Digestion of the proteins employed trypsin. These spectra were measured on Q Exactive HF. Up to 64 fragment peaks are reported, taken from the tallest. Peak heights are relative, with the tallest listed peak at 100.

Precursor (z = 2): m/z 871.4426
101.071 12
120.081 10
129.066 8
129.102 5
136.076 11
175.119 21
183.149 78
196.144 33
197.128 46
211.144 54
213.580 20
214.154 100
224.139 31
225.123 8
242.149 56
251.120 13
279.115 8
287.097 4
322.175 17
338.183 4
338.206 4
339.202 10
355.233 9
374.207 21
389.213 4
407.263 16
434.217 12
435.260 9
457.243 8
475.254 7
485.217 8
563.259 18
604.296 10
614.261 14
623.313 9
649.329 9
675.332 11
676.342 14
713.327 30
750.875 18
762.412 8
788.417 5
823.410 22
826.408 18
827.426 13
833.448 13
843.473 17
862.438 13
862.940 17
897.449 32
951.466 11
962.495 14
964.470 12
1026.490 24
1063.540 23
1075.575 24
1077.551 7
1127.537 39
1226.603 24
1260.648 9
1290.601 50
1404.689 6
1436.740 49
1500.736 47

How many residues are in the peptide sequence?
A total of 14 residues.

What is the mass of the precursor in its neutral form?
Neutral mass: 1740.871 Da; formula: (m/z − 1.00728) × 2.

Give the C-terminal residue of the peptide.
Arginine [R].

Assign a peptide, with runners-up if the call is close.
QLPIYTEAIVEM[+15.9949]YR (confidence 99%)

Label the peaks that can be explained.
{"y1": 175.12, "y2": 338.18, "y3": 485.22, "y4": 614.26, "y5": 713.33, "y6": 826.41, "y7": 897.45, "y8": 1026.49, "y9": 1127.54, "y10": 1290.60, "y12": 1500.74, "y12^2": 750.88, "b2": 242.15, "b3": 339.20, "y5-CH4SO": 649.33, "y6-CH4SO": 762.41, "y7-CH4SO": 833.45, "y8-CH4SO": 962.50, "y9-CH4SO": 1063.54, "y10-CH4SO": 1226.60, "y12-CH4SO": 1436.74, "b2-H2O": 224.14, "b2-NH3": 225.12, "b3-NH3": 322.18, "b4-NH3": 435.26, "b7-H2O": 827.43, "a1": 101.07, "a2": 214.15, "precursor-H2O^2": 862.44, "internal LP-CO": 183.15, "internal LP": 211.14, "internal PIY": 374.21, "internal PIYT": 475.25, "internal PIYTE": 604.30, "internal PIYTEA": 675.33, "immonium Y": 136.08, "precursor-H2O^2 isotope": 862.94}
Likely co-fragmented peptide: QLLQANPILESFGNAK/2 at m/z 871.97, with b3 355.23, y4 389.21, y6 623.31, y10 1075.58, y12 1260.65